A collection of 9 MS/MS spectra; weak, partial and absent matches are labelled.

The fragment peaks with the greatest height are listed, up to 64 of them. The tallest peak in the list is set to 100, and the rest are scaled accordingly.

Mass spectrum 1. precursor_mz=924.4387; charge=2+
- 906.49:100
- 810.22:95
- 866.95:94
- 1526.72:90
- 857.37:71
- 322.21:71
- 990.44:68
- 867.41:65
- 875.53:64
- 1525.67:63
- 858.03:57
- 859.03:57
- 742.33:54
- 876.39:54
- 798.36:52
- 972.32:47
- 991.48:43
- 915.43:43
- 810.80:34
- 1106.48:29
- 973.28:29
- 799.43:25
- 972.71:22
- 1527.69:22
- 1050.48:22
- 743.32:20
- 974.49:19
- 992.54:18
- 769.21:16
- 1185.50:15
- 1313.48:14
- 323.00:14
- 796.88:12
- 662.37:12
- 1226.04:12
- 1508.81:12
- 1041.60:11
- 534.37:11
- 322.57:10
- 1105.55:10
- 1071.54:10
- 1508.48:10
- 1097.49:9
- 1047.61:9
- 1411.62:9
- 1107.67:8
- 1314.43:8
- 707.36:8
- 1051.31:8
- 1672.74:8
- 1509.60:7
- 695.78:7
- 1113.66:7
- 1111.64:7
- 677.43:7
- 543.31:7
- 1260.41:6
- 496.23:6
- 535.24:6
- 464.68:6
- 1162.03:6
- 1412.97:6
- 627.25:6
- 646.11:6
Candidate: DLQRNDDDVNKPDFR as its M+1 isotope (good)
Theoretical neutral mass: 1845.8606 Da; Matched intensity: 40%
Ions assigned: y13++ 810.22, b7 857.37, y2 322.21, y8 990.44, y7 875.53, b13 1525.67, b6 742.33, b8 972.32, y8 iso1 991.48, b6 iso1 743.32, b10 1185.50, b11 1313.48, y5 662.37, y4 534.37, y9 1105.55, b9 1071.54, b11 iso1 1314.43, b14 1672.74, b4-NH3 496.23, b5 627.25

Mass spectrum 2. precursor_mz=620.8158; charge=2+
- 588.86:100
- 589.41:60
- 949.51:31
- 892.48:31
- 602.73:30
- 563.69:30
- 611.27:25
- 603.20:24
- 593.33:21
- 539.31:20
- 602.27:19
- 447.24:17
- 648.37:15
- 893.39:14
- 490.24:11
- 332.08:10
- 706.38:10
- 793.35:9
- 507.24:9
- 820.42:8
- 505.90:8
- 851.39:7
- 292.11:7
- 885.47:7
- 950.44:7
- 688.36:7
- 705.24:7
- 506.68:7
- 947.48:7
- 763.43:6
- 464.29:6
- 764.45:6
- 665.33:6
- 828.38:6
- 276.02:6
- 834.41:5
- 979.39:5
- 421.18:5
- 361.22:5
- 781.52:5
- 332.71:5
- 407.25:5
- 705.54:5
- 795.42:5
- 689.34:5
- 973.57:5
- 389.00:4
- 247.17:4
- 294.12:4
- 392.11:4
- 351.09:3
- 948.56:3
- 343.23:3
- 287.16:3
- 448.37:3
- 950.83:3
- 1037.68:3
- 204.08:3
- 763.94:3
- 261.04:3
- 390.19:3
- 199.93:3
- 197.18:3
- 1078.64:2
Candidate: YKED[Carbamidomethyl]IQLM[Oxidation]K (tentative); YK[Carbamidomethyl]EDIQLM[Oxidation]K (speculative); YKE[Carbamidomethyl]DIQLM[Oxidation]K (speculative)
The fragments leave the site open.
Ions assigned, taking the likeliest candidate: y7 949.51, b4 593.33, y8++ 539.31, y5 648.37, b5 706.38, y6 820.42, b2 292.11, y7 iso1 950.44, b5-H2O 688.36, b7 947.48, b6 834.41, b3 421.18, y3 407.25, y2 294.12, b7 iso1 948.56

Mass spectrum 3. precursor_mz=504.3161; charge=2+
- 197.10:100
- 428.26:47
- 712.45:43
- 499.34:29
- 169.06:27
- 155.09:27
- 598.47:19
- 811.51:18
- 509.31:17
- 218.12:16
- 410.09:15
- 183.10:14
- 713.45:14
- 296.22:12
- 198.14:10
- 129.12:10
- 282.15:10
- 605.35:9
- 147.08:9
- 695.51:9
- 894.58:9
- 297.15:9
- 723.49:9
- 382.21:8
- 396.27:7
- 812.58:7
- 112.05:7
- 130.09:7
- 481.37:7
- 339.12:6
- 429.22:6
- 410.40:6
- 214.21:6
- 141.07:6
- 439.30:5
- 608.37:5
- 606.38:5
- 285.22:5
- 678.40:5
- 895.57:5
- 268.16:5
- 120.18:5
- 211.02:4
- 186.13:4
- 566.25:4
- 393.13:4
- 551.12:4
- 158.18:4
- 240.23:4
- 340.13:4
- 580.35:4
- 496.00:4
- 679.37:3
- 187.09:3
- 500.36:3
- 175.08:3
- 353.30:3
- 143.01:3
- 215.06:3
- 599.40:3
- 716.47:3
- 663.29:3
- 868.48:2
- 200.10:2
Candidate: [Delta:H(2)C(2)]-LGVNVAPIAK (good)
Theoretical neutral mass: 1006.6175 Da; Matched intensity: 63%
Ions assigned: b2 197.10, y4 428.26, y7 712.45, y5 499.34, a2 169.06, y6 598.47, y8 811.51, b5 509.31, y2 218.12, y7 iso1 713.45, b3 296.22, y1-H2O 129.12, y1 147.08, y7-NH3 695.51, a4 382.21, y8 iso1 812.58, a1 112.05, y4 iso1 429.22, a3 268.16, b4-NH3 393.13, b6 580.35, y5 iso1 500.36, y6 iso1 599.40, y9 868.48, y2-H2O 200.10

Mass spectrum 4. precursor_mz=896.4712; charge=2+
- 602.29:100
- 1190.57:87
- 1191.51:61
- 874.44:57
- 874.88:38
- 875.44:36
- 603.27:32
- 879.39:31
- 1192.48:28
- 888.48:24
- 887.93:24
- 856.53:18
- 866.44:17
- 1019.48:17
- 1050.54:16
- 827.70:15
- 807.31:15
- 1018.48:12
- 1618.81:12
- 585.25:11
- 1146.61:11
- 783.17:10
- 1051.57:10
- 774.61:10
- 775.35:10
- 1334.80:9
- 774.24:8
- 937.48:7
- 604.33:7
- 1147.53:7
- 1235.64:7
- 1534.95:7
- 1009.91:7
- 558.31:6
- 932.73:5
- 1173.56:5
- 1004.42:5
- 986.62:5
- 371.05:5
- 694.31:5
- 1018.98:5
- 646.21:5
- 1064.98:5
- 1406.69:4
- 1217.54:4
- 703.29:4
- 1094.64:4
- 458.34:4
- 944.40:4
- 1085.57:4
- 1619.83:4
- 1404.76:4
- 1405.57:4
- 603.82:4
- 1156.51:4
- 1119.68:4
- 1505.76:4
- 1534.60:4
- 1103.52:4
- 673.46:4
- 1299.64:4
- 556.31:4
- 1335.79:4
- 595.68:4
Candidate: TRAEVK[Carbamidomethyl]FEGDTLVNR (fair)
Ions assigned: y5 602.29, b10 1190.57, b10 iso1 1191.51, y5 iso1 603.27, y9 1050.54, b8 1018.48, y5-NH3 585.25, y9 iso1 1051.57, y11 1334.80, y7 774.24, y10 1235.64, b10-NH3 1173.56, y10-H2O 1217.54, b4 458.34, b12 1404.76, b12 iso1 1405.57, y11 iso1 1335.79

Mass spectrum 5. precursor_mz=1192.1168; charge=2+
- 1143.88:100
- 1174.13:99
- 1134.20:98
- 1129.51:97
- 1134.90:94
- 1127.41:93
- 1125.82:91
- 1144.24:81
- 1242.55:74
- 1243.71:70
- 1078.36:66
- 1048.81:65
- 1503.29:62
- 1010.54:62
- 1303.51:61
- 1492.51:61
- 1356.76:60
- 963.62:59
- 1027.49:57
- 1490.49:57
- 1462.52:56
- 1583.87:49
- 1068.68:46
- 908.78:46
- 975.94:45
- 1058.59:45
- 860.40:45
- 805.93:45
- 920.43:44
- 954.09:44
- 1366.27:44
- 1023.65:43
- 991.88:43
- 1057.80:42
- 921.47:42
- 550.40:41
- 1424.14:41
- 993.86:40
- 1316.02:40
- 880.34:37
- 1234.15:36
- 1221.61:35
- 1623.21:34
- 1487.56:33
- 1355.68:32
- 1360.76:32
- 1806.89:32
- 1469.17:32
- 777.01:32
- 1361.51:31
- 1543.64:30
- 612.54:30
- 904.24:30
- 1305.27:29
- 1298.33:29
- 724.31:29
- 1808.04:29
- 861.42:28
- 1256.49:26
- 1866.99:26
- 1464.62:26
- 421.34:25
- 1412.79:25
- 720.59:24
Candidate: EAYLVSHNLLNAHAEAVEVFR as its M+1 isotope (firm)
Theoretical neutral mass: 2381.2128 Da; Matched intensity: 18%
Ions assigned: y11 1242.55, y11 iso1 1243.71, b9 1027.49, b13 1462.52, y15++ 860.40, y8 920.43, y4 550.40, y12 1355.68, y16 1806.89, y16++ 904.24, y16 iso1 1808.04, y3 421.34, y6 720.59

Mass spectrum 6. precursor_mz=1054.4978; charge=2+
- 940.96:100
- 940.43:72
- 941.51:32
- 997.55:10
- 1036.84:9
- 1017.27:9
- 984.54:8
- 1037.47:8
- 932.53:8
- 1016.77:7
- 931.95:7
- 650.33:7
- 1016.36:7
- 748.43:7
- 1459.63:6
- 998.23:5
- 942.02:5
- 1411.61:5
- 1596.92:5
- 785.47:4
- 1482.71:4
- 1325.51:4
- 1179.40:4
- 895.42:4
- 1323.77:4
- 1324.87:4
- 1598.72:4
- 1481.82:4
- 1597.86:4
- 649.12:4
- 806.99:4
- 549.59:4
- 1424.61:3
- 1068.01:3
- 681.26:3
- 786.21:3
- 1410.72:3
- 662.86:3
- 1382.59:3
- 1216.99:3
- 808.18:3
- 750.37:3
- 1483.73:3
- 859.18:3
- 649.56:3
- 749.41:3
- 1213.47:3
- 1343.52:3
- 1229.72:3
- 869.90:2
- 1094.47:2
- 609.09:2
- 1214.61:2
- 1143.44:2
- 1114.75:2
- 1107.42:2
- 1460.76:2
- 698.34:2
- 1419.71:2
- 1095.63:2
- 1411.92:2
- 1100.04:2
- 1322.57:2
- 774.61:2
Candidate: NNPN[Deamidated]ADASTQQAFVTSVTNK (tentative); NN[Deamidated]PNADASTQQAFVTSVTNK (speculative); NNPNADASTQQ[Deamidated]AFVTSVTNK (speculative); NNPNADASTQ[Deamidated]QAFVTSVTNK (speculative)
The fragments leave the site open.
From protein: Inactive GDSL esterase/lipase-like protein 23 (GLL23, Q8W4H8)
Ions assigned, taking the likeliest candidate: y18++ 940.43, y19++ or b10-NH3 997.55, y7 748.43, b14 1459.63, y15 1596.92, b8 785.47, y8 895.42, y12 1323.77, y12 iso1 1324.87, y14 1481.82, y15 iso1 1597.86, b7-NH3 681.26, y13 1410.72, y6 649.56, y7 iso1 749.41, b12 1213.47, b13-NH3 1343.52, b12 iso1 1214.61, b14 iso1 1460.76, b7 698.34

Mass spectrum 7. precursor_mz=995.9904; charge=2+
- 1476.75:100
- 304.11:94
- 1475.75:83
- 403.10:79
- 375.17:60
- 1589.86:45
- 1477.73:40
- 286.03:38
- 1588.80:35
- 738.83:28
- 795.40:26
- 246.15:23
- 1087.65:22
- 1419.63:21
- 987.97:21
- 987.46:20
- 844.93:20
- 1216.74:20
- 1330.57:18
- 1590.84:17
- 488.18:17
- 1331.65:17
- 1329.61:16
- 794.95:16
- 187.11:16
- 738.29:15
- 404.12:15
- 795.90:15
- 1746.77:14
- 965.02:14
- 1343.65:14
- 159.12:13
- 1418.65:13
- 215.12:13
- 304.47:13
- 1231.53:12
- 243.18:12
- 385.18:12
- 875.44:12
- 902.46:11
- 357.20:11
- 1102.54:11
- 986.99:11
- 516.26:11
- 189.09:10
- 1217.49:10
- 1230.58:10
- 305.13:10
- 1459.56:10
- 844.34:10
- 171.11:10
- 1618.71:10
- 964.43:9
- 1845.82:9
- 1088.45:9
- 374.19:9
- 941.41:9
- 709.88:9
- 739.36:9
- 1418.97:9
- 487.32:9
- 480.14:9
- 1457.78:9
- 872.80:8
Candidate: TSDVIGSDEGTH[Carbamidomethyl]FTLQVK (tentative); TSDVIGSDE[Carbamidomethyl]GTHFTLQVK (speculative)
The fragments leave the site open.
Ions assigned, taking the likeliest candidate: b3 304.11, y13 1475.75, b4 403.10, a4 375.17, b3-H2O 286.03, y14 1588.80, y13++ 738.83, y14++ 795.40, y2 246.15, y9 1087.65, y15++ 844.93, y10 1216.74, a5 488.18, y11 1331.65, b4 iso1 404.12, y12 1418.65, b4-H2O 385.18, y3-NH3 357.20, precursor-H2O++ 986.99, b5 516.26, b2 189.09, b2-H2O 171.11, y3 374.19, y12++ 709.88, y4 487.32, y13-H2O 1457.78

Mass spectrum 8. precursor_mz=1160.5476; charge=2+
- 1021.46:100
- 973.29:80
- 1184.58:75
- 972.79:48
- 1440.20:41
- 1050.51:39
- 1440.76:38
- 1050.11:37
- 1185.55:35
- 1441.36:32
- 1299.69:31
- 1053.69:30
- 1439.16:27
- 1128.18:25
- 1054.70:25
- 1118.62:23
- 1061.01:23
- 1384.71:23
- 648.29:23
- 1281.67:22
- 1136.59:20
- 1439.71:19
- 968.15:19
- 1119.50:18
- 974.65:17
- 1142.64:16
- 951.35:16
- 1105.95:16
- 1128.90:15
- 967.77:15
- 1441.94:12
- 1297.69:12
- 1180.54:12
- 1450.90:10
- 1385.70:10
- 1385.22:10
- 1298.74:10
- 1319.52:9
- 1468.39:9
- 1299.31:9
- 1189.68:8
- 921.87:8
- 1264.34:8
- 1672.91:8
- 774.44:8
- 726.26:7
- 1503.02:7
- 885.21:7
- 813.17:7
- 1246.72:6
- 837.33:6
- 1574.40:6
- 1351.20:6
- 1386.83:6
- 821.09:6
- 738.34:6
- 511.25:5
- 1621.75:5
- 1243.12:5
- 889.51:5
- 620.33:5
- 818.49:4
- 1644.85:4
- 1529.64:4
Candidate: TNLN[Deamidated]TYEVSIYPFEPSTDTK (tentative); TN[Deamidated]LNTYEVSIYPFEPSTDTK (tentative)
The fragments leave the site open.
From protein: Jacalin-related lectin 34 (JAL34, O04310)
Ions assigned, taking the likeliest candidate: y9 1021.46, y10 1184.58, y10 iso1 1185.55, b11 1299.69, b10-H2O 1118.62, y12 1384.71, y6 648.29, b11-H2O 1281.67, b10 1136.59, b10-H2O iso1 1119.50, y11 1297.69, y11 iso1 1298.74, b14 1672.91, b7 837.33, a14 1644.85

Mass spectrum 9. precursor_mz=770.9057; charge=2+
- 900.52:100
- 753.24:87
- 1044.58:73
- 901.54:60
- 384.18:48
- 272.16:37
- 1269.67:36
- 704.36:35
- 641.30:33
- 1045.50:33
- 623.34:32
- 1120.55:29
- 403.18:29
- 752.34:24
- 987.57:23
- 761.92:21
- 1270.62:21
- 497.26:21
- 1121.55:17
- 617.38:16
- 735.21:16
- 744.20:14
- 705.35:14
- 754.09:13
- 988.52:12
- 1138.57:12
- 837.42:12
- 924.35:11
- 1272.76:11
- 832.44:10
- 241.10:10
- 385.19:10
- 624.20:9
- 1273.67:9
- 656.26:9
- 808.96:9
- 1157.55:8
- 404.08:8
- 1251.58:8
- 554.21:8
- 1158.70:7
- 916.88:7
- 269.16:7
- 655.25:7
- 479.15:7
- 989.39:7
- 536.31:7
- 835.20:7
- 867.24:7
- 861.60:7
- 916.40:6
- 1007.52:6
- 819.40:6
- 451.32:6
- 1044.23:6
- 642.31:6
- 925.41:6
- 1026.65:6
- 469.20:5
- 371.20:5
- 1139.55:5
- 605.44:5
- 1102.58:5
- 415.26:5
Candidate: [Delta:H(2)C(2)]-ELDLGSPVSTLMPR (good)
Theoretical neutral mass: 1539.7967 Da; Matched intensity: 76%
Ions assigned: y8 900.52, y10 1044.58, y8 iso1 901.54, b3 384.18, y2 272.16, b12 1269.67, y6 704.36, b6 641.30, y10 iso1 1045.50, b6-H2O 623.34, b11-H2O 1120.55, y3 403.18, y9 987.57, precursor-H2O++ 761.92, b12 iso1 1270.62, b4 497.26, b11-H2O iso1 1121.55, y5 617.38, y6 iso1 705.35, y9 iso1 988.52, b11 1138.57, b8 837.42, b9 924.35, y12 1272.76, a2 241.10, b6-H2O iso1 624.20, y12 iso1 1273.67, y11 1157.55, y3 iso1 404.08, b12-H2O 1251.58, b5 554.21, y11 iso1 1158.70, b2 269.16, b4-H2O 479.15, b5-H2O 536.31, b10-H2O 1007.52, b8-H2O 819.40, b6 iso1 642.31, b9 iso1 925.41, y10-H2O 1026.65, a4 469.20

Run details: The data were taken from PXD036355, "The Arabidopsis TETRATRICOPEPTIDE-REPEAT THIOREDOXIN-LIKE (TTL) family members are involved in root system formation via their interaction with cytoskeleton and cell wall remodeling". Organism of origin: Arabidopsis thaliana. The digest was prepared with trypsin. Instrument for these spectra: Orbitrap Fusion. Fragments were measured at unit resolution, so match them within 0.5 m/z.